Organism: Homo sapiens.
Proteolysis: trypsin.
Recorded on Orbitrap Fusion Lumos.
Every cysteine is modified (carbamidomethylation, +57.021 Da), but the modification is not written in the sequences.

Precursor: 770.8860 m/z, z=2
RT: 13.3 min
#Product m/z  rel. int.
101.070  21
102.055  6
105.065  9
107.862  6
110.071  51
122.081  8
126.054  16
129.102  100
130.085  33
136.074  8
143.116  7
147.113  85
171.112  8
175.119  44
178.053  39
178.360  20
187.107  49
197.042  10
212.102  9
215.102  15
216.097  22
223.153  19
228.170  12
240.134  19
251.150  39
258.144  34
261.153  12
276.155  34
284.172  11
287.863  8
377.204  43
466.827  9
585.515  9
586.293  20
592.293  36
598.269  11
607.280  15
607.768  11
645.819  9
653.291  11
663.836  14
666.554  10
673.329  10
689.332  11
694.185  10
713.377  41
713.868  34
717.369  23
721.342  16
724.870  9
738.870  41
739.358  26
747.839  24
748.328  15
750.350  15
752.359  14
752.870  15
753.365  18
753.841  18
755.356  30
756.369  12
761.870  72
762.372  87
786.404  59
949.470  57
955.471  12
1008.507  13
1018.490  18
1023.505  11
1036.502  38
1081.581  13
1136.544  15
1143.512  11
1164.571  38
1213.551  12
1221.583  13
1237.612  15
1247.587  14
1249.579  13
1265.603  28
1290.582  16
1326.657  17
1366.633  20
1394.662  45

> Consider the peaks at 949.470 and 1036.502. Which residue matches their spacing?
The two peaks differ by 87.032; this matches serine (S), residue mass 87.032.

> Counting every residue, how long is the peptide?
A total of 13 residues.

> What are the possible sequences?
DVSQRSIYSQTEK
Reliability: 0.99
Could also be: nothing close

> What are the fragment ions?
129.102	y1-18
762.372	parent-17^2
147.113	y1
761.870	parent-18^2
786.404	b7
949.470	b8
187.107	a2
1394.662	b12
377.204	y3
713.377	y12^2
1036.502	b9
1164.571	b10
592.293	y5
258.144	y2-18
276.155	y2
130.085	y1-17
755.356	y6
1265.603	b11
216.097	internal SQ
101.070	imm. Q
586.293	b5
1018.490	b9-18
1326.657	y11
215.102	b2
1237.612	a11
1247.587	b11-18
663.836	y11^2
1008.507	a9
955.471	y8
673.329	b6
136.074	imm. Y
102.055	imm. E